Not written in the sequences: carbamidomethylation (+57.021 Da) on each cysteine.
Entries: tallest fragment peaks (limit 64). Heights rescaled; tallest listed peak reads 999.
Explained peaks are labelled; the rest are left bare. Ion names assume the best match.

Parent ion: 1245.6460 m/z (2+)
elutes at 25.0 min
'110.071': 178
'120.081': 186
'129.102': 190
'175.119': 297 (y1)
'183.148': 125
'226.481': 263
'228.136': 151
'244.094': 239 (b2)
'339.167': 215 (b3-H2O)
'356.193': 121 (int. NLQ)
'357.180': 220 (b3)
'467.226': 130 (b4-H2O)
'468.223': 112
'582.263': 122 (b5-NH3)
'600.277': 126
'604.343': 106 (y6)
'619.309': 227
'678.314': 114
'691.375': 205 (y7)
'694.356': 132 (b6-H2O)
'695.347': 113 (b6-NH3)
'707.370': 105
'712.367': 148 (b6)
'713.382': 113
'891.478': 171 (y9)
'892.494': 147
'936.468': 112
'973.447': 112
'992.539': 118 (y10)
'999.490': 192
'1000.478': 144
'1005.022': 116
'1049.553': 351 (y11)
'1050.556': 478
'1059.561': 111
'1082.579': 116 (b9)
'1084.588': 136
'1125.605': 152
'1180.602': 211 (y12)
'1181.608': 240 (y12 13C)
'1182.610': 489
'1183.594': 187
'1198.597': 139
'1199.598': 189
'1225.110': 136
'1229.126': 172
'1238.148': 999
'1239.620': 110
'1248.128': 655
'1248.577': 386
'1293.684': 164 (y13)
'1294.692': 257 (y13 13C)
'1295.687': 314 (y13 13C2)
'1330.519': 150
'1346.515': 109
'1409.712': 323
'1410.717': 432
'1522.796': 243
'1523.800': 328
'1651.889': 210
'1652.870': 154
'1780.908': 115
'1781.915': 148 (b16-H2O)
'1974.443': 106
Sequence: ENLQNLEKLDLMGTSISGSALTR
Probability: 99%
Mods: none
Elemental formula: C104H180N30O38S
Error: -0.8 ppm
Observed mass: 2489.277 Da

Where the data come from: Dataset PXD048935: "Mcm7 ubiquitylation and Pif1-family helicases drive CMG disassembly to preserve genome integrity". Biological source: Saccharomyces cerevisiae. IgG bead immunoprecipitation from S-phase yeast extracts; SDS-PAGE on 4-12% Bis-Tris gels; each lane cut into 40 slices, trypsin digested (GeLC40); LC-MS/MS on Orbitrap Exploris 480; Scaffold analysis. Sample details: strain: W303 background; material: cell extract immunoprecipitate; time: mid S-phase; extract: IgG immunoprecipitation, gel lane cut into 40 slices. The protease used was trypsin. The spectra were recorded on Orbitrap Exploris 480.